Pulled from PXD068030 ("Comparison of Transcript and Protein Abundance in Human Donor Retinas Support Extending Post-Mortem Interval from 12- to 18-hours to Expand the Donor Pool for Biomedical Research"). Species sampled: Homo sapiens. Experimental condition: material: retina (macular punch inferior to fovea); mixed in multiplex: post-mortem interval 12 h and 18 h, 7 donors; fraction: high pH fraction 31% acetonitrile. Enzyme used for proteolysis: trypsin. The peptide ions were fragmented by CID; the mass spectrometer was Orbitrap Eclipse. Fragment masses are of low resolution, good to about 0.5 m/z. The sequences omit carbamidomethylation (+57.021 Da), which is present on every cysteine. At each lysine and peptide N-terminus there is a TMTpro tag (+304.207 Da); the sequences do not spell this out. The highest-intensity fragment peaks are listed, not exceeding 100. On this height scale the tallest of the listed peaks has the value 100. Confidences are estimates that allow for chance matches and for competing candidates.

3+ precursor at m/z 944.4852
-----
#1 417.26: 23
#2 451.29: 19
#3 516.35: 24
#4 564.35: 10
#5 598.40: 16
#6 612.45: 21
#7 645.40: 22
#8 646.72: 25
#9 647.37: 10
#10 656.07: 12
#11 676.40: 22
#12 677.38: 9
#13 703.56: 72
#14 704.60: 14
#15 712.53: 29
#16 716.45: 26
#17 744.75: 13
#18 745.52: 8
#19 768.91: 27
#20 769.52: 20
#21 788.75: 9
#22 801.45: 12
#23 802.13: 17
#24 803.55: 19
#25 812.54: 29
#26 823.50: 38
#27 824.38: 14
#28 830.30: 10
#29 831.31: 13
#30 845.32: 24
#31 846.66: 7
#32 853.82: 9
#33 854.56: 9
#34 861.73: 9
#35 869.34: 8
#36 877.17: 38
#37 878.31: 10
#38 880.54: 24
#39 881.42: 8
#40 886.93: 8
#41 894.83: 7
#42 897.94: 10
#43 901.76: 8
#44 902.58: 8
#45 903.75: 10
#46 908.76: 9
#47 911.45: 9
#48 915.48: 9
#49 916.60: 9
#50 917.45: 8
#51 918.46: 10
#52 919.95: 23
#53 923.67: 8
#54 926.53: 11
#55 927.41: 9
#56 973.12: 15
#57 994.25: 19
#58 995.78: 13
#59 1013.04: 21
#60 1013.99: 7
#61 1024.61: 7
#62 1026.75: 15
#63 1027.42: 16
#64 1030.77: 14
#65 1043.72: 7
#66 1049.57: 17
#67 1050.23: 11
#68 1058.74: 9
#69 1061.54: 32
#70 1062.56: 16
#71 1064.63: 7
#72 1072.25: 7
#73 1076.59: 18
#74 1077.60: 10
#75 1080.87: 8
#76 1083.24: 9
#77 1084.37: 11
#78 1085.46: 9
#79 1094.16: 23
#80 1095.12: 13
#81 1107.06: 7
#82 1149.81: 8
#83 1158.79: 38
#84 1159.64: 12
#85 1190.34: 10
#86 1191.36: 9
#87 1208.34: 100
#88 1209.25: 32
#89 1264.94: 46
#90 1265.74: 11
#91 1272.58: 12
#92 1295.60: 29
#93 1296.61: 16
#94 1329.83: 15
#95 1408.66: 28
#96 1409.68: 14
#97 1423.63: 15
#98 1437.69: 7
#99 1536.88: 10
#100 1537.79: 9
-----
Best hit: EEIFGPVM[+15.9949]SILSFDTEAEVLER
Match probability: 0.99
PTMs: oxidation on M8
Precursor error: +2.3 ppm
Explained intensity: 45%
Backbone bonds with an ion: 14 of 21
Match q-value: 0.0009
Protein's organism: Homo sapiens
Precursor neutral mass: 2830.434 Da
Peak assignments: 1208.34 b(19)++, 1264.94 b(20)++, 877.17 b(13)-H2O++, 1158.79 b(18)++, 823.50 b(4), 1061.54 y(9), 1295.60 y(11), 812.54 b(12)++, 1408.66 y(12), 768.91 b(11)++, 716.45 y(6), 880.54 b(5), 845.32 y(7), 516.35 y(4), 1094.16 b(17)++, 417.26 y(3), 645.40 y(5), 676.40 b(3), 994.25 b(15)++, 1076.59 b(7), 1296.61 y(11) M+1, 1062.56 y(9) M+1, 1409.68 y(12) M+1, 824.38 b(4) M+1, 1536.88 b(11), 1077.60 b(7) M+1, 677.38 b(3) M+1, 1537.79 b(11) M+1, 1058.74 b(16)++, 881.42 b(5) M+1